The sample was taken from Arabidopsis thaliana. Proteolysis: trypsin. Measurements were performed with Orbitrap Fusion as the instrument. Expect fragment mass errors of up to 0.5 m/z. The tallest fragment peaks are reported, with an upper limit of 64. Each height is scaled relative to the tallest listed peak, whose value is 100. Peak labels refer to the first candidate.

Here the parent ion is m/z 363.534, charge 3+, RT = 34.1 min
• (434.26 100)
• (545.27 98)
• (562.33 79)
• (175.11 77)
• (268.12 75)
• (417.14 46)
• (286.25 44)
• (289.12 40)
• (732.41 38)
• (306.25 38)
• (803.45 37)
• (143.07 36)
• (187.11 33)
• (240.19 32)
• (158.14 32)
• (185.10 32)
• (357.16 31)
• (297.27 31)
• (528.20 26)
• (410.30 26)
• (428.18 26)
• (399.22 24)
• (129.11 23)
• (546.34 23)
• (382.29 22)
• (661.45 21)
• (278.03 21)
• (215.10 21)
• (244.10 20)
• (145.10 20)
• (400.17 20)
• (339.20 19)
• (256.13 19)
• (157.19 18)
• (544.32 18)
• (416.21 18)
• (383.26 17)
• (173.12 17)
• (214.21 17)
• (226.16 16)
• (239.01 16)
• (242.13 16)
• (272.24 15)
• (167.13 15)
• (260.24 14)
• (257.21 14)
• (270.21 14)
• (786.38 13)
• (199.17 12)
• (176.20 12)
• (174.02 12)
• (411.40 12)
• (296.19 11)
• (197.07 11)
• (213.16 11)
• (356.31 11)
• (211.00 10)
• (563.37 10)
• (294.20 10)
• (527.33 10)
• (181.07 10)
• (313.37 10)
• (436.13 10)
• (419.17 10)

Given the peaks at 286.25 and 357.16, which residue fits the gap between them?
The gap equals 70.91 and corresponds to alanine (A), which has a residue mass of 71.04.

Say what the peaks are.
145.10 a2, 173.12 b2, 175.11 y1, 286.25 b3, 306.25 y2, 339.20 b4-H2O, 357.16 b4, 410.30 b5-H2O, 416.21 y3-H2O, 428.18 b5, 434.26 y3, 527.33 b6, 544.32 y4-H2O, 562.33 y4, 563.37 y4 M+1, 661.45 y5, 732.41 y6, 803.45 y7

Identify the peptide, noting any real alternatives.
ATLAAVQQMR
Conf.: almost certain, 99%